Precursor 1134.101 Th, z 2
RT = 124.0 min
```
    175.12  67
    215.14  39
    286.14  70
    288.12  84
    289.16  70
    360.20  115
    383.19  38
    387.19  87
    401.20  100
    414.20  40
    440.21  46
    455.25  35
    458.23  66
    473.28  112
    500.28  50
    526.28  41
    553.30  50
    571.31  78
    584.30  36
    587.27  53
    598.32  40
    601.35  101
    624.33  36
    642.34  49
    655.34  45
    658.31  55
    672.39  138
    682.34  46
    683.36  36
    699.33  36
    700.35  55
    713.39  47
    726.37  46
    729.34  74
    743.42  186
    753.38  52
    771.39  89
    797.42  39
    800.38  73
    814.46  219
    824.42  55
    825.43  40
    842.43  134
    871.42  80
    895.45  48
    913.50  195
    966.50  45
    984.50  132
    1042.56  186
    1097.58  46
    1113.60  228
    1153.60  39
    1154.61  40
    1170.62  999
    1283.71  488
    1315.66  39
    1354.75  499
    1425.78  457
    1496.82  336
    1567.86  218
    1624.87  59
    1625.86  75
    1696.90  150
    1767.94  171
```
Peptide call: LTGEVAEAAAALGAEVAAAQLANR
Confidence: 0.99
Modifications: none
Formula: C96H163N29O34
Calculated monoisotopic mass: 2266.1917 Da
Bond coverage: 20 of 23
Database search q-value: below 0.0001
Taxon: Paracoccus denitrificans
Neutral mass: 2266.187 Da
Residues the ladder does not order: L1-T2, G3-E4, E15-V16
Fragment assignments:
175.12: y1
215.14: b2
286.14: internal GEV
288.12: internal TGE
289.16: y2
360.20: y3
383.19: b4-H2O
387.19: internal TGEV
401.20: b4
473.28: y4
500.28: b5
553.30: b6-H2O
571.31: b6
601.35: y5
672.39: y6
682.34: b7-H2O
700.35: b7
743.42: y7
753.38: b8-H2O
771.39: b8
814.46: y8
824.42: b9-H2O
842.43: b9
895.45: b10-H2O
966.50: b11-H2O
984.50: b11
1042.56: y10
1097.58: b12
1113.60: y11
1153.60: y12-NH3
1154.61: b13
1170.62: y12
1283.71: y13
1354.75: y14
1425.78: y15
1496.82: y16
1567.86: y17
1696.90: y18
1767.94: y19

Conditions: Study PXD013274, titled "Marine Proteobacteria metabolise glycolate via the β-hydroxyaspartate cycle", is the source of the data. The material is from Paracoccus denitrificans PD1222. Conditions of this sample: strain: PD1222; material: cells; time: mid-exponential phase; extract: SDS lysate, tryptic peptides (SP3). Proteolytic enzyme: trypsin. The measurements were made on Q Exactive.